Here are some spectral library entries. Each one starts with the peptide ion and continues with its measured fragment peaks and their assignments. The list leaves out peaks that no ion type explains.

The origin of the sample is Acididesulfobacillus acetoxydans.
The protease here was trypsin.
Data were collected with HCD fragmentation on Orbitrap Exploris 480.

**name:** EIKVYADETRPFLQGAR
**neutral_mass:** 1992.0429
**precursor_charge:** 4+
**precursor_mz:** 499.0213
m/e	I	label
101.071	28	immonium Q
102.056	26	a1
120.082	26	immonium F
136.076	92	immonium Y
175.120	31	y1
215.140	36	a2
303.179	64	y3
414.211	27	y4-NH3
431.238	62	y4
452.288	69	b4-H2O
523.301	85	y9++
578.819	26	y10-H2O++
579.317	27	y10-H2O++ 13C
587.823	52	y10++
588.324	57	y10++ 13C
615.353	51	b5-H2O
636.826	28	y11-NH3++
645.337	100	y11++
680.851	36	y12++
716.373	22	b12-H2O++
716.873	32	b12-H2O++ 13C
762.389	21	y13++
788.445	22	y7
Assignment confidence: 0.99

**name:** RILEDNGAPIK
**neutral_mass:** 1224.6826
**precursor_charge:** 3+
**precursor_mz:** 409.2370
m/e	I	label
102.056	32	immonium E
129.103	100	y1-H2O
130.087	38	y1-NH3
147.114	72	y1
179.129	19	y3++
242.198	19	a2
270.193	51	b2
355.284	19	a3
357.252	100	y3
383.280	82	b3
468.279	23	y5-NH3
485.314	40	y5
512.322	49	b4
627.350	61	b5
697.358	22	y7-NH3
798.417	26	b7
Assignment confidence: 0.99